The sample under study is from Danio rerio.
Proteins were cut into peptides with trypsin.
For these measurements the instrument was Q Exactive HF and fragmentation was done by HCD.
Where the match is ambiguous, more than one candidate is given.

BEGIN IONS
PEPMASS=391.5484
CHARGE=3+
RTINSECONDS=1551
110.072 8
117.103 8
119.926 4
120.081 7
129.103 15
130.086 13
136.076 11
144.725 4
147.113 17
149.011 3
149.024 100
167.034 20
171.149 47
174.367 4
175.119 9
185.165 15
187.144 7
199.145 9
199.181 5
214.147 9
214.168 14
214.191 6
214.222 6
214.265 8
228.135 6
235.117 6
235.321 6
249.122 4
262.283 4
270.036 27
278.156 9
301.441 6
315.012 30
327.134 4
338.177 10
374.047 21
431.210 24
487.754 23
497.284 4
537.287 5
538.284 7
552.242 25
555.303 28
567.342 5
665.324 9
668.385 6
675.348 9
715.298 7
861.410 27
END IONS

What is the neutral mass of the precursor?
The value is 1171.623 Da, the product of (m/z − 1.00728) and 3.

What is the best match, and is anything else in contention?
VVLGEHDIYK (near certain)

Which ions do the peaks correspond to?
110.072 Imm-H; 129.103 y1-H2O; 130.086 y1-NH3; 136.076 Imm-Y; 147.113 y1; 171.149 a2; 199.145 b2; 338.177 y5^2; 431.210 y7^2; 487.754 y8^2; 537.287 y9^2; 538.284 y4; 675.348 y5; 861.410 y7